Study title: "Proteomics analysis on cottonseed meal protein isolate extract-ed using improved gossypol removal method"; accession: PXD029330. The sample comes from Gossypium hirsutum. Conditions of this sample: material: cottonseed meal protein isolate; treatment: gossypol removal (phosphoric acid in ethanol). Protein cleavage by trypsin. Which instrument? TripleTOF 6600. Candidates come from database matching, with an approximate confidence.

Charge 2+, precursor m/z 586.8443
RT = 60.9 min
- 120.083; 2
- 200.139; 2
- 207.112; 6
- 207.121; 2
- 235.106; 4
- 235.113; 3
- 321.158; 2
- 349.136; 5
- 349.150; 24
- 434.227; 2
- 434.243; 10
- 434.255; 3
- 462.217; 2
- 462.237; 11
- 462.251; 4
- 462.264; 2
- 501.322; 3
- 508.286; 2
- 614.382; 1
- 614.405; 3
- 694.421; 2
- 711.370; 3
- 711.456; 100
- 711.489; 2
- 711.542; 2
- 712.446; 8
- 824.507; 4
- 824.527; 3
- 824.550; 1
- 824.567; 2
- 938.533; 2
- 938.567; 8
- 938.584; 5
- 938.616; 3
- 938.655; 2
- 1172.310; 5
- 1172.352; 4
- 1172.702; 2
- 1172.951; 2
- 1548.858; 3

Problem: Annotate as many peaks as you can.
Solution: {"y5": 501.322, "y6 +I": 614.405, "y7 +P": 711.456, "y8 +I": 824.527, "y9 +N": 938.584, "b2 +SF": 235.106, "b3 +N": 349.150, "b4 +I": 462.237, "y7-NH3": 694.421, "a2": 207.112, "a3": 321.158, "a4": 434.243, "immonium F": 120.083}

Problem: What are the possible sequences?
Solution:
* SFNIPIAAALR, 99%

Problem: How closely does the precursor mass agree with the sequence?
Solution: The theoretical value, m/z 586.8429, yields a relative error of +2.3 ppm.

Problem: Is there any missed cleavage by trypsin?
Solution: None were missed.

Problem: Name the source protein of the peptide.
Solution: Non-specific lipid transfer protein GPI-anchored 7 isoform X1 (LOC107963637, A0A1U8PZ42), residues 115 to 125.